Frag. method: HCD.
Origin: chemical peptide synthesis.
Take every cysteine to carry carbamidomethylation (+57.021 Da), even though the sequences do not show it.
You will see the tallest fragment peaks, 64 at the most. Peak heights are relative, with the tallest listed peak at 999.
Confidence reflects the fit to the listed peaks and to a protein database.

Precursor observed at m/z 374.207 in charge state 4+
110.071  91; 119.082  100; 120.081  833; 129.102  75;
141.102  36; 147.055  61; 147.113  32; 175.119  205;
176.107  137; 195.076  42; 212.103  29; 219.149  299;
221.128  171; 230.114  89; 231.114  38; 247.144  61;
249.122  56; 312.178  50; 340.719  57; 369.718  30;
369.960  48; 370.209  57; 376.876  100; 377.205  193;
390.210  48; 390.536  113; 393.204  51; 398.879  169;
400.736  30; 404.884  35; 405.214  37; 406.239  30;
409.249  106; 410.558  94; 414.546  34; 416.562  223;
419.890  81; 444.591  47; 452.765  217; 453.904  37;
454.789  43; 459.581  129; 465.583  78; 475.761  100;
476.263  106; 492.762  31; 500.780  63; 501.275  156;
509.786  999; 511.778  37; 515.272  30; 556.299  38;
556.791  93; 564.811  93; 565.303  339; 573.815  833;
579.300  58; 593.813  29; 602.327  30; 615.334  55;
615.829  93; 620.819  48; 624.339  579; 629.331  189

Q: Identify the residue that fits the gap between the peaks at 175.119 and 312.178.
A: The gap amounts to 137.059; the matching residue is histidine (H) at residue mass 137.059.

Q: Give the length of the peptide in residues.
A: 12 residues long.

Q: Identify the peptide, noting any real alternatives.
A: VFTQNSHLVRHR (firm, 99%)

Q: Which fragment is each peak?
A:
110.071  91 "Imm-H"; 119.082  100 "unassigned"; 120.081  833 "Imm-F"; 129.102  75 "unassigned";
141.102  36 "unassigned"; 147.055  61 "unassigned"; 147.113  32 "unassigned"; 175.119  205 "y1";
176.107  137 "unassigned"; 195.076  42 "unassigned"; 212.103  29 "int. TQ-H2O"; 219.149  299 "a2";
221.128  171 "int. FT-CO"; 230.114  89 "int. TQ"; 231.114  38 "int. FT-H2O"; 247.144  61 "b2";
249.122  56 "int. FT"; 312.178  50 "y2"; 340.719  57 "y5 2+"; 369.718  30 "unassigned";
369.960  48 "unassigned"; 370.209  57 "unassigned"; 376.876  100 "unassigned"; 377.205  193 "unassigned";
390.210  48 "unassigned"; 390.536  113 "unassigned"; 393.204  51 "unassigned"; 398.879  169 "unassigned";
400.736  30 "y6-NH3 2+"; 404.884  35 "unassigned"; 405.214  37 "unassigned"; 406.239  30 "unassigned";
409.249  106 "y6 2+"; 410.558  94 "unassigned"; 414.546  34 "unassigned"; 416.562  223 "y10 3+";
419.890  81 "unassigned"; 444.591  47 "unassigned"; 452.765  217 "y7 2+"; 453.904  37 "unassigned";
454.789  43 "unassigned"; 459.581  129 "unassigned"; 465.583  78 "y11 3+"; 475.761  100 "unassigned";
476.263  106 "unassigned"; 492.762  31 "unassigned"; 500.780  63 "y8-H2O 2+"; 501.275  156 "y8-NH3 2+";
509.786  999 "y8 2+"; 511.778  37 "unassigned"; 515.272  30 "unassigned"; 556.299  38 "unassigned";
556.791  93 "unassigned"; 564.811  93 "y9-H2O 2+"; 565.303  339 "y9-NH3 2+"; 573.815  833 "y9 2+";
579.300  58 "unassigned"; 593.813  29 "unassigned"; 602.327  30 "unassigned"; 615.334  55 "y10-H2O 2+";
615.829  93 "y10-NH3 2+"; 620.819  48 "unassigned"; 624.339  579 "y10 2+"; 629.331  189 "unassigned"